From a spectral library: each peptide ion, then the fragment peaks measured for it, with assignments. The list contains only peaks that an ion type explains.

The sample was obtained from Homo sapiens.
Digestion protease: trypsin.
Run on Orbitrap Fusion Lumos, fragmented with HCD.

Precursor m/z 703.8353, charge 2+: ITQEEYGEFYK
129.103 17 y1-H2O
136.077 29 imm Y
147.114 27 y1
187.146 86 a2
197.130 24 b2-H2O
215.141 59 b2
230.116 35 internal-TQ
240.100 12 internal-QE-H2O
258.112 13 internal-QE
310.179 41 y2
325.190 17 b3-H2O
334.143 13 internal-GEF
350.137 15 internal-EYG
457.249 47 y3
586.291 14 y4
587.762 59 y9-H2O++
643.314 75 y5
806.379 81 y6
917.412 20 y7-H2O
935.424 59 y7
1046.457 21 y8-H2O
1064.467 100 y8
1174.513 14 y9-H2O
1175.497 43 y9-NH3
1192.527 32 y9
1293.574 32 y10
Certainty: confident

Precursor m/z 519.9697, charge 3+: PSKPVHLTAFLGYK
129.103 99 y1-H2O
130.087 29 y1-NH3
136.077 74 imm Y
147.114 56 y1
323.690 35 b6++
367.203 36 y3
525.297 62 y9++
623.359 91 y11++
627.359 23 y5
687.409 30 y12++
698.392 34 y6
730.925 43 y13++
799.442 100 y7
912.527 63 y8
1049.591 28 y9
Certainty: confident